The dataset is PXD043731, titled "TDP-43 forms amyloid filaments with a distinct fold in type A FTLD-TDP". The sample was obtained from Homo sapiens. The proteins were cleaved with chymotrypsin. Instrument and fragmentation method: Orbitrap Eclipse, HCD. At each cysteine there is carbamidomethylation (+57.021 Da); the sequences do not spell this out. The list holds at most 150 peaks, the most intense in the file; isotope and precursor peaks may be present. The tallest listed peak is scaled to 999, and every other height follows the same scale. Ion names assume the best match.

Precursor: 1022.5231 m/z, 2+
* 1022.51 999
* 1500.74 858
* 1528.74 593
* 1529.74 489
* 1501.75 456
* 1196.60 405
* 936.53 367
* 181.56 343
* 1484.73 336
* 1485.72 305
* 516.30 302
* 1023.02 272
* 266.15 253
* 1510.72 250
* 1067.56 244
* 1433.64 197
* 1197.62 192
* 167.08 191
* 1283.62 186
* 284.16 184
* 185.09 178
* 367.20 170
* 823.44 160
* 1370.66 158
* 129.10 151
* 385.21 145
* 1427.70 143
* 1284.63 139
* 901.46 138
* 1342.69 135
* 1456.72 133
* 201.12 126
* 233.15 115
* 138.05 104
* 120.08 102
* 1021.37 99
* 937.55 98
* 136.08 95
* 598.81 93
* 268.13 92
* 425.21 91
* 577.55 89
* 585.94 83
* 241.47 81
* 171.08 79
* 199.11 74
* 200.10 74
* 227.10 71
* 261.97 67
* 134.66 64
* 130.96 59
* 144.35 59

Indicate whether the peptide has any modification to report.
Nope.

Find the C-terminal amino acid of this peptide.
The residue is leucine or isoleucine (L/I).

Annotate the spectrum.
* 233.15 = y2
* 516.30 = y5
* 200.10 = b2
* 425.21 = b4
* 823.44 = b7
* 936.53 = b8
* 1067.56 = b9
* 1196.60 = b10
* 598.81 = b10²⁺
* 1370.66 = b12
* 1427.70 = b13
* 1528.74 = b14
* 1510.72 = b14-H2O
* 1500.74 = a14
* 266.15 = internal-PSV-H2O
* 284.16 = internal-PSV
* 385.21 = internal-TPSV
* 1501.75 = a14 isotope
* 1529.74 = b14 isotope

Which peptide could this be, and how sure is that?
- AQQPREIIMESSGTPSVTL - confident, 99%

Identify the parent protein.
Adhesion G protein-coupled receptor B3 (ADGRB3, O60242), residues 863 to 881.

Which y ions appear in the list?
y2 and y5.

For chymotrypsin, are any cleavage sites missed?
Missed cleavages: none.

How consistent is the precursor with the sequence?
Theory gives m/z 1022.5226; the error is then +0.5 ppm.